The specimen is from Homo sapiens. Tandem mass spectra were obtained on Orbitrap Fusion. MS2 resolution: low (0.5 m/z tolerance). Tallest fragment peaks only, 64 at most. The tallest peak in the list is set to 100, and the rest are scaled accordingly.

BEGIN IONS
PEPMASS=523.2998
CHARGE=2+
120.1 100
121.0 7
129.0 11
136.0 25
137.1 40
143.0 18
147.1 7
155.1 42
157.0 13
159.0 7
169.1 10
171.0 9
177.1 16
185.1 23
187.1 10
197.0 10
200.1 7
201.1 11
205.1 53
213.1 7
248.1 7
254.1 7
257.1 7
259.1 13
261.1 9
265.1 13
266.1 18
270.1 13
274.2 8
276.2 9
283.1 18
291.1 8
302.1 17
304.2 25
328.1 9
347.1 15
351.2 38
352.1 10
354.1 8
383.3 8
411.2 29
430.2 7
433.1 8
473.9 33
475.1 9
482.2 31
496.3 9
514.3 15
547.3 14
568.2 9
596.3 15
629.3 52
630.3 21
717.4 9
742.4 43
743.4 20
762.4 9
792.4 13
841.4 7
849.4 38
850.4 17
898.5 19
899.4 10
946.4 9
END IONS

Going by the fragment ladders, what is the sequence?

The uncharged mass of the precursor at m/z 523.2998 (2+) is 1044.585 Da.

y ions in order from the C-terminus, measured from water plus a proton (19.018):
y? 155.1: +136.1 = an unresolved gap
y? 283.1: +128.0 = K/Q
y? 354.1: +71.0 = A
y? 411.2: +57.1 = G
y? 482.2: +71.0 = A
y? 629.3: +147.1 = F
y? 742.4: +113.1 = L/I
y? 841.4: +99.0 = V
y? 898.5: +57.1 = G
Step from the final y ion to the whole peptide (MH+): 147.1 = F

Take a proton (1.007) as the start and read the b series from the N-terminus:
b2 205.1: +204.1 = a gap (could be F + G, or G + M(+15.99), in either order)
b3 304.2: +99.1 = V

Putting the steps together: FGVLFAGA(K/Q)(136.1 Da). This is not a full sequence. Any L could be I.

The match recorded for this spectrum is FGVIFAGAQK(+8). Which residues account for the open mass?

136.1: K(+8), 136.109 by calculation
Peptide mass: 1044.585 Da (calculated).

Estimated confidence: firm, 99%
Fragment assignments:
mz,ion
155.1,y(1) +K(+8)
283.1,y(2) +Q
354.1,y(3) +A
411.2,y(4) +G
482.2,y(5) +A
629.3,y(6) +F
742.4,y(7) +I
841.4,y(8) +V
898.5,y(9) +G
205.1,b(2) +FG
304.2,b(3) +V
137.1,y(1)-18
265.1,y(2)-18
266.1,y(2)-17
187.1,b(2)-18
177.1,a(2)
276.2,a(3)
514.3,parent-18^2+
630.3,y(6) iso1
743.4,y(7) iso1
899.4,y(9) iso1